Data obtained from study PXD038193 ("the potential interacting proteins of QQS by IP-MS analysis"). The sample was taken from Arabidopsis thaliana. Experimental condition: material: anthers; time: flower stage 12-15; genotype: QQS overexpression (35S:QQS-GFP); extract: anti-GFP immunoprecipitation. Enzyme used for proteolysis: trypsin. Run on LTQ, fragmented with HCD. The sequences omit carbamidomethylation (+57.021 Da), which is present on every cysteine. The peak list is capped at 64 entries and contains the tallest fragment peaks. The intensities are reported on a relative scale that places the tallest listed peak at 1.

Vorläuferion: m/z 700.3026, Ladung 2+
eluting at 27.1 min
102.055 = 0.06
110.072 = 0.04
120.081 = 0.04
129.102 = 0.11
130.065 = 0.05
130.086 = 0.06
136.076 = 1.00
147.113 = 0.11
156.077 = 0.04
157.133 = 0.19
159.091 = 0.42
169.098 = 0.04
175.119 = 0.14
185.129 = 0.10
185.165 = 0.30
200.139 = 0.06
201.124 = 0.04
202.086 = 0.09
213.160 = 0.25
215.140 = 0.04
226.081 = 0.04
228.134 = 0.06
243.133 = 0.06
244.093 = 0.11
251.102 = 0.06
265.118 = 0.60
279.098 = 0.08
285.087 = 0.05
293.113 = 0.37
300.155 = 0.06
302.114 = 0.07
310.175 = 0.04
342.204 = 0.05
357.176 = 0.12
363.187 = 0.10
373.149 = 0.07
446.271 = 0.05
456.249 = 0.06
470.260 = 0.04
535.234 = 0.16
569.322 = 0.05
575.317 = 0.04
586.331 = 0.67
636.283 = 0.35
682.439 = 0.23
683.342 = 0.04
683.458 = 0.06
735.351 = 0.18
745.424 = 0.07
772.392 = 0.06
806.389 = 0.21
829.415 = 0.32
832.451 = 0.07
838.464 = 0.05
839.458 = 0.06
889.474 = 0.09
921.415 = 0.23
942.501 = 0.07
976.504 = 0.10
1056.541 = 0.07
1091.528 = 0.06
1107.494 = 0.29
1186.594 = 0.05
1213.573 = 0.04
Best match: YEWDAVTGDSEK (confidence 99%)
Mods: none
Precursor error: -2.4 ppm
Explained intensity: 50%
Measured neutral mass: 1398.591 Da
Peak labels: 136.076 -> imm. Y, 265.118 -> a2+, 159.091 -> imm. W, 293.113 -> b2+, 636.283 -> y6+, 1107.494 -> y10+, 921.415 -> y9+, 806.389 -> y8+, 735.351 -> y7+, 535.234 -> y5+, 129.102 -> y1-H2O+, 147.113 -> y1+, 363.187 -> y3+, 302.114 -> WD internal, 373.149 -> WDA internal, 102.055 -> imm. E, 130.086 -> y1-NH3+, 201.124 -> VT internal
Probable second peptide in the scan: VLENLGADPSNIR (2+, m/z 699.37): 175.119 -> y1+, 213.160 -> b2+, 342.204 -> b3+, 586.331 -> y5+, 772.392 -> y7+, 829.415 -> y8+, 942.501 -> y9+, 1056.541 -> y10+